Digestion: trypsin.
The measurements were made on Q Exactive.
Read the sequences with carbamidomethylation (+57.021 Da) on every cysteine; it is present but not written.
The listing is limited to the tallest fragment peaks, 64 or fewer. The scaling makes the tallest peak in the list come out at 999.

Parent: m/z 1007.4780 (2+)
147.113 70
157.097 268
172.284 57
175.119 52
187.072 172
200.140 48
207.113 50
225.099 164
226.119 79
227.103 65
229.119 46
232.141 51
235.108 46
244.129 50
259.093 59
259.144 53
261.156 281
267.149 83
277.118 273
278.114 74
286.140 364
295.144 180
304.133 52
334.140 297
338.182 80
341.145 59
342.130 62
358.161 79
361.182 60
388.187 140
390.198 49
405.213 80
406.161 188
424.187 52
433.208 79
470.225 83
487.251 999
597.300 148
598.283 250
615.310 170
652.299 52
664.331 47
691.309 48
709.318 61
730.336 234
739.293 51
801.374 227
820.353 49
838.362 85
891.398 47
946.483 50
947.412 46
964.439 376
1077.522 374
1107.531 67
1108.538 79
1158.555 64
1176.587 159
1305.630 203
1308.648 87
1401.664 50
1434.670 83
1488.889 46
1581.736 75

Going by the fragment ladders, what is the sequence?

Precursor: m/z 1007.4780; charge: 2+; neutral mass: 2012.941 Da.

Take water plus a proton (19.018) as the start and read the y series from the C-terminus:
y1 147.113: +128.095 = K
y2 261.156: +114.043 = N
y3 390.198: +129.042 = E
y4 487.251: +97.053 = P
y5 615.310: +128.059 = Q
y6 730.336: +115.026 = D
y7 801.374: +71.038 = A
y8 964.439: +163.065 = Y
y9 1077.522: +113.083 = L/I
y10 1176.587: +99.065 = V
y11 1305.630: +129.043 = E
y12 1434.670: +129.040 = E
y13 1581.736: +147.066 = F
Last y ion to MH+: 432.21 = an unresolved gap

Start at 1.007 (a proton) and follow the b series from the N-terminus:
b? 157.097: +156.090 = a mass that would fit R, or G + V
b? 286.140: +129.043 = E
b? 433.208: +147.068 = F
b? 709.318: +276.110 = a mass that would fit E + F
b? 838.362: +129.044 = E

Sequence with mass gaps: [gap 156.090]EFFEEVLYADQPENK. Read L as L or I.

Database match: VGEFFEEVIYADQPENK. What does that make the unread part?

VG weighs 156.090, for the gap of 156.090.
Peptide mass: 2012.937 Da (calculated).

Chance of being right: 0.99
Peak labels:
mz,ion
147.113,y(1)+
157.097,b(2)+
187.072,int. GE
207.113,int. YA-CO
226.119,int. QP
227.103,int. PE
229.119,int. EV
235.108,int. YA
244.129,y(2)-NH3+
259.093,int. EE
261.156,y(2)+
267.149,int. FF-CO
277.118,int. EF
286.140,b(3)+
295.144,int. FF
334.140,int. GEF
341.145,int. DQP
358.161,int. EEV
390.198,y(3)+
405.213,a(4)+
406.161,int. FEE
424.187,int. EFF
433.208,b(4)+
470.225,y(4)-NH3+
487.251,y(4)+
597.300,y(5)-H2O+
598.283,y(5)-NH3+
615.310,y(5)+
691.309,b(6)-H2O+
709.318,b(6)+
730.336,y(6)+
801.374,y(7)+
820.353,b(7)-H2O+
838.362,b(7)+
947.412,y(8)-NH3+
964.439,y(8)+
1077.522,y(9)+
1176.587,y(10)+
1305.630,y(11)+
1434.670,y(12)+
1581.736,y(13)+